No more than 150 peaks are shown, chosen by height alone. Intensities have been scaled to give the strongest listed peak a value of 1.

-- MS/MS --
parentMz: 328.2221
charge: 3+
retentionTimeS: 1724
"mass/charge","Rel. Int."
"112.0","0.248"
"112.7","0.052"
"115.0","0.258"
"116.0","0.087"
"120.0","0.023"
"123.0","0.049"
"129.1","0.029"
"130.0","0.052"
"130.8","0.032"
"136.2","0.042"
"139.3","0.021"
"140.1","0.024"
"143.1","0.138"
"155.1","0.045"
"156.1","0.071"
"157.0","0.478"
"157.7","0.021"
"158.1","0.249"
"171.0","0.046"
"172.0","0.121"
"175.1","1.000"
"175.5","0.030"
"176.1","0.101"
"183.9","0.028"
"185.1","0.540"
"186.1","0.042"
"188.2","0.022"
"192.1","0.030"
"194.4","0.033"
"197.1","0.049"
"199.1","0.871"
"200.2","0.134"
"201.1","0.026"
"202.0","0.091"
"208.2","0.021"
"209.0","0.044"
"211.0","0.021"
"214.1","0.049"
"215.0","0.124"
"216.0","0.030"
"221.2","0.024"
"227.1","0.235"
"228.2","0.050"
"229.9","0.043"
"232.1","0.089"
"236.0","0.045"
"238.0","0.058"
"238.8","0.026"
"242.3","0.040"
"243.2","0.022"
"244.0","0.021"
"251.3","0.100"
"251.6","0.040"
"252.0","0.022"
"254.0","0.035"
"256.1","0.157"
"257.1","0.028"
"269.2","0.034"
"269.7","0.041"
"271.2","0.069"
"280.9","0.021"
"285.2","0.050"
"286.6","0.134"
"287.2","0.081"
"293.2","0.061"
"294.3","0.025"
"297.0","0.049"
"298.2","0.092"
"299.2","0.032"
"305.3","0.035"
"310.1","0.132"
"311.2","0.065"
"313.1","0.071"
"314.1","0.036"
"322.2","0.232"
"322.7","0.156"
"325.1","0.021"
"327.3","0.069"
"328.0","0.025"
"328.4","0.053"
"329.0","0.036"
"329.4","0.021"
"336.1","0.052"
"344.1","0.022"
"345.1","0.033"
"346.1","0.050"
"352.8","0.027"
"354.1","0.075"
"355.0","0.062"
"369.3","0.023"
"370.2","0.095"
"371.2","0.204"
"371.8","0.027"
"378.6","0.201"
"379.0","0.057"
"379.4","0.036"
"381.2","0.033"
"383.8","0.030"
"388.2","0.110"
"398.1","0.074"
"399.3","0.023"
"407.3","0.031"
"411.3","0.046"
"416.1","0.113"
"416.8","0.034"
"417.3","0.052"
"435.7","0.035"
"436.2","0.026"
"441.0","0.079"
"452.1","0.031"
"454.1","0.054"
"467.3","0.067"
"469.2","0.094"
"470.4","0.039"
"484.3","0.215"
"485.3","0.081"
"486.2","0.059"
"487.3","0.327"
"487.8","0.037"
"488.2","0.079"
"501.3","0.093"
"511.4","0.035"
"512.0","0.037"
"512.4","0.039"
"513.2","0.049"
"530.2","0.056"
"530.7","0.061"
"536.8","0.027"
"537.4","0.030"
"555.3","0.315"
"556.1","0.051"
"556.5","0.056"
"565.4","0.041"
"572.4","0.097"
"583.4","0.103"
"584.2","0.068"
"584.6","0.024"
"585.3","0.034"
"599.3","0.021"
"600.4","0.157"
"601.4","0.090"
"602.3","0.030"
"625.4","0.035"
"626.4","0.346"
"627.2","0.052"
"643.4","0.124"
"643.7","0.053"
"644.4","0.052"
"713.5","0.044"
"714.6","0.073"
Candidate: LLLAALGRR [99%]
Modified residues: none | Elemental formula: C44H83N15O10 | Calculated monoisotopic mass: 981.6447 Da | Explained intensity: 29% | Cleavages seen: 6 of 8 | Taxon: Homo sapiens | Residues whose order the peaks leave open: G7-R8
Identified fragments: 175.1 -> y1; 388.2 -> y3; 501.3 -> y4; 251.3 -> y4(2+); 572.4 -> y5; 286.6 -> y5(2+); 643.4 -> y6; 378.6 -> y7(2+); 227.1 -> b2; 411.3 -> b4; 298.2 -> b6(2+); 157.0 -> y1-H2O; 371.2 -> y3-NH3; 199.1 -> a2

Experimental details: Sample from Homo sapiens. Recorded for this sample: strain: U2OS; material: cell lysate immunoprecipitate; treatment: neocarzinostatin; time: 2 h; antibody: S2P-RNAPII; extract: immunoprecipitation, on-bead digestion. For digestion, trypsin was used. Data were collected with HCD fragmentation on Orbitrap Fusion Lumos. Fragment m/z values are accurate only to about 0.5.